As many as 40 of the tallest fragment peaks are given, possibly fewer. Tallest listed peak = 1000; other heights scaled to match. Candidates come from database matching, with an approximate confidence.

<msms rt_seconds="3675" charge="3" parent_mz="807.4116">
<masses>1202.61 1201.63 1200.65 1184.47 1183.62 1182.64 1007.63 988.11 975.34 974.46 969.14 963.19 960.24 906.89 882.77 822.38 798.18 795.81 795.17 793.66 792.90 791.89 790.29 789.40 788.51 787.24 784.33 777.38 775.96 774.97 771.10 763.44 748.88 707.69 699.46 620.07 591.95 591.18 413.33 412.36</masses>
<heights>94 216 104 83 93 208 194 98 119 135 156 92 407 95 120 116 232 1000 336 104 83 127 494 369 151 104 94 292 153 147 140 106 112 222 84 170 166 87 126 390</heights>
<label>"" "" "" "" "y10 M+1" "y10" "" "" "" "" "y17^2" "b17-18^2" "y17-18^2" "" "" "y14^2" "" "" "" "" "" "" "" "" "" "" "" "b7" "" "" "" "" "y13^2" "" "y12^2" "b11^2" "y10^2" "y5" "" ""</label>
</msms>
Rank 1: QINQPPVFVNTPYETTIESSR
Match confidence: probable, 90%
Modified residues: none; Chemical formula: C107H166N28O36; Precursor error: +4.5 ppm; Cleavages seen: 6 of 20; Order not fixed by the main ion series: Q1-Q4, P5-V7, N10-T11, P12-T16, I17-R21

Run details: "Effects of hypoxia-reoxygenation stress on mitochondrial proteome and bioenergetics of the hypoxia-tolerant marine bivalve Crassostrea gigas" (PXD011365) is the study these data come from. The sample was sourced from Magallana gigas. Conditions of this sample: material: gill mitochondria. The digestion used trypsin. Fragmentation used: CID. Low-resolution MS/MS; allow 0.5 m/z on fragment masses.